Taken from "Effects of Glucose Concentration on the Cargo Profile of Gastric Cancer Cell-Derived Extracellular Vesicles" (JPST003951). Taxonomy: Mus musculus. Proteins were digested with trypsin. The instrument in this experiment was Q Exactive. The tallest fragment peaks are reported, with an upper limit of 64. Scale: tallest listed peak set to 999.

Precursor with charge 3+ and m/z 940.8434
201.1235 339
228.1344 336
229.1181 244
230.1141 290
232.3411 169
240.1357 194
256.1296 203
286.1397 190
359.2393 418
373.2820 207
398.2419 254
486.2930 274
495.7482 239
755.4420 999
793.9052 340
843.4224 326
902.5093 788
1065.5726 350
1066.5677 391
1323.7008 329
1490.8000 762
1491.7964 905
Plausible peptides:
* TQVSEGQIFVLQPASGLYFPAIDALR	90%
Chemical formula: C130H202N32O38
Monoisotopic mass: 2819.4858 Da
Precursor error: +8.0 ppm
Share of listed intensity explained: 74%
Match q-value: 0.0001
Taxon: Mus musculus
Observed mass: 2819.508 Da
Order not shown by the fragments: T1-Q2, V3-I8, F9-Q12, P13-L17, P20-D23, A24-R26
Interpreted peaks: 201.1235 ID-CO internal | 228.1344 QV internal | 229.1181 ID internal | 230.1141 b2 | 256.1296 PAS internal | 359.2393 y3 | 755.4420 y7 | 843.4224 b8 | 902.5093 y8 | 1065.5726 y9 | 1066.5677 y9 13C | 1490.8000 y14 | 1491.7964 y14 13C